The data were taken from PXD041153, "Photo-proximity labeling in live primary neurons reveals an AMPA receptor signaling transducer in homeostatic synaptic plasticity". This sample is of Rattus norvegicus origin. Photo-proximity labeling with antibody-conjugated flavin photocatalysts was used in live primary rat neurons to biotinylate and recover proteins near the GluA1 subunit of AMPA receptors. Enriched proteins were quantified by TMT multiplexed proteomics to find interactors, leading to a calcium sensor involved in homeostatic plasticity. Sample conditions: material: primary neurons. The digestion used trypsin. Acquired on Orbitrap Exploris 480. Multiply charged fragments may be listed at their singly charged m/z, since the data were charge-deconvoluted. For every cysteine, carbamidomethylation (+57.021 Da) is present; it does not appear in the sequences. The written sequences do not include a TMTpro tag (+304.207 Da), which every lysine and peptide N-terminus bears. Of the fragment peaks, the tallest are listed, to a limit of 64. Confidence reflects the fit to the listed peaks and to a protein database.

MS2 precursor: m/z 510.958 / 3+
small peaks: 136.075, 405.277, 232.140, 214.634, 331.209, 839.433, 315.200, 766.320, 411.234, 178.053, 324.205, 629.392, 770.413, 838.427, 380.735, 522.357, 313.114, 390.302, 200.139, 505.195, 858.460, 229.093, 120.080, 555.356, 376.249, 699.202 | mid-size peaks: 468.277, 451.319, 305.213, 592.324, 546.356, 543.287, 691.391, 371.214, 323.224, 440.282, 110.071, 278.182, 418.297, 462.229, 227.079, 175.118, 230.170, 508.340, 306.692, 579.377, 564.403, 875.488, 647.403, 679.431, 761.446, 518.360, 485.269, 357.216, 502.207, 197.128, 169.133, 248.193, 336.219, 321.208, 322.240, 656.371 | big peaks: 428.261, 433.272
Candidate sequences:
  QITNNIDPVGR: 99%
PTMs: only the fixed ones | Share of listed intensity explained: 46% | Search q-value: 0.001 | Neutral mass: 1529.852 Da | Cleavage: one end was not made by the enzyme | Order not shown by the fragments: none
Explained peaks: 169.133 is PV-CO internal | 175.118 is y1 | 197.128 is PV internal | 214.634 is y4++ | 229.093 is NN internal | 232.140 is y2 | 305.213 is cleaved tag | 331.209 is y3 | 405.277 is a1 | 411.234 is y4-NH3 | 428.261 is y4 | 433.272 is b1 | 518.360 is a2 | 543.287 is y5 | 546.356 is b2 | 629.392 is b3-H2O | 647.403 is b3 | 656.371 is y6 | 761.446 is b4 | 770.413 is y7 | 858.460 is b5-NH3 | 875.488 is b5